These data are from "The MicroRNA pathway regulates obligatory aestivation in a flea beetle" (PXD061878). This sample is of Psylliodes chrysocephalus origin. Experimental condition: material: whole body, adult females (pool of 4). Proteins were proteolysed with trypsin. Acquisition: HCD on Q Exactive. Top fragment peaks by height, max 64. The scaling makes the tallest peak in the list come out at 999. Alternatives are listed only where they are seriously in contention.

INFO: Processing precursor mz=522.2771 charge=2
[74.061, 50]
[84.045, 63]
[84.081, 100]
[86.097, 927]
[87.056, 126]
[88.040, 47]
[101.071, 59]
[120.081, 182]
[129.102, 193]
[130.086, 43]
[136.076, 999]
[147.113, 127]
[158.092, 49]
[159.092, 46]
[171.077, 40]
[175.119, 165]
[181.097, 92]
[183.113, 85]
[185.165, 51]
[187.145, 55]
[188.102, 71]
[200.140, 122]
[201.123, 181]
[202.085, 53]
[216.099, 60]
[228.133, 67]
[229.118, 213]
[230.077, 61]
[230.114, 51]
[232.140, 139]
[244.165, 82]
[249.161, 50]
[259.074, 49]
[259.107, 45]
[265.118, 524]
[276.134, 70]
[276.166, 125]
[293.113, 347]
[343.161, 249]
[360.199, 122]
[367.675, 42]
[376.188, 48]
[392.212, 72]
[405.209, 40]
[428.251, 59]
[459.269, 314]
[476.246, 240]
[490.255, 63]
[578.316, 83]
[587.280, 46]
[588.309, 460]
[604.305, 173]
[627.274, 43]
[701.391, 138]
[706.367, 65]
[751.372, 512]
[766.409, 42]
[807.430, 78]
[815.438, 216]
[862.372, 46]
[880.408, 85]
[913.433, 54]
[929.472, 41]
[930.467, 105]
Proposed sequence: LDNLEVQGR
Est. probability: 99%
PTMs: none
Monoisotopic mass: 1042.5407 Da
Taxon: Psylliodes chrysocephalus
Precursor neutral mass: 1042.540 Da
Marked peaks:
mz,ion
84.05,immonium E-H2O
86.10,immonium L/I
87.06,immonium N
88.04,immonium D
101.07,immonium Q
158.09,y1-NH3
175.12,y1
201.12,a2
229.12,b2
232.14,y2
343.16,b3
360.20,y3
459.27,y4
588.31,y5
701.39,y6
815.44,y7
913.43,y8-NH3
930.47,y8
Likely also present: YEFQAETR/2 at m/z 522.24, with y2 276.17, b2 293.11, y3 405.21, y4 476.25, y5 604.31, y6 751.37